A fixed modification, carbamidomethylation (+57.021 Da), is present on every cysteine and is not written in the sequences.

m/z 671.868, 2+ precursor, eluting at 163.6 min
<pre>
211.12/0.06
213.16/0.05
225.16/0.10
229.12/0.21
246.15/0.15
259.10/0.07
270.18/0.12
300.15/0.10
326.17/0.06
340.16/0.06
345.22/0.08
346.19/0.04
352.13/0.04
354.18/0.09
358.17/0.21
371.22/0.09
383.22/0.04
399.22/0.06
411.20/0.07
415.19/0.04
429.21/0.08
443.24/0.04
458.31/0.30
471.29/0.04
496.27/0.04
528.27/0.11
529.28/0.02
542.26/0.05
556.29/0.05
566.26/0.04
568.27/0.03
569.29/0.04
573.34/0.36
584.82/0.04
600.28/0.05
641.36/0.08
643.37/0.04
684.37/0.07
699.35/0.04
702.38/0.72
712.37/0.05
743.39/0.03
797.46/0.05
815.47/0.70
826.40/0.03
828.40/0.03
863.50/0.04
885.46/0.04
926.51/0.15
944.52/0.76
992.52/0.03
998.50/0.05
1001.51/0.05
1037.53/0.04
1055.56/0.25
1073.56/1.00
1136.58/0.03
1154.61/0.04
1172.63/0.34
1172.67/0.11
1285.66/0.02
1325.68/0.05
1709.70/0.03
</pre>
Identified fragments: {"213.16": "internal-IV", "229.12": "internal-VE", "246.15": "y2", "270.18": "b3", "345.22": "y3", "358.17": "internal-VEE", "399.22": "b4", "458.31": "y4", "528.27": "b5", "573.34": "y5", "641.36": "b6", "643.37": "y11^2", "684.37": "y6-H2O", "702.38": "y6", "797.46": "y7-H2O", "815.47": "y7", "926.51": "y8-H2O", "944.52": "y8", "998.50": "b9", "1055.56": "y9-H2O", "1073.56": "y9", "1154.61": "y10-H2O", "1172.63": "y10"}
Match: GIVEEIEDLVAR, firm, 99%
Modifications: none
Formula: C58H99N15O21
Theoretical neutral mass: 1341.7140 Da
Explained intensity: 75%
Bonds covered: 10 of 11
Stretches of unproven order: A11-R12

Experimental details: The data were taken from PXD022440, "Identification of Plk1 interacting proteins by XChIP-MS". Organism of origin: Xenopus laevis. Sample details: material: chromatin immunoprecipitate from sperm nuclei replicated in egg extract; extract: formaldehyde cross-linked chromatin immunoprecipitation, in-gel tryptic digest. Protease: trypsin. The data come from TripleTOF 4600.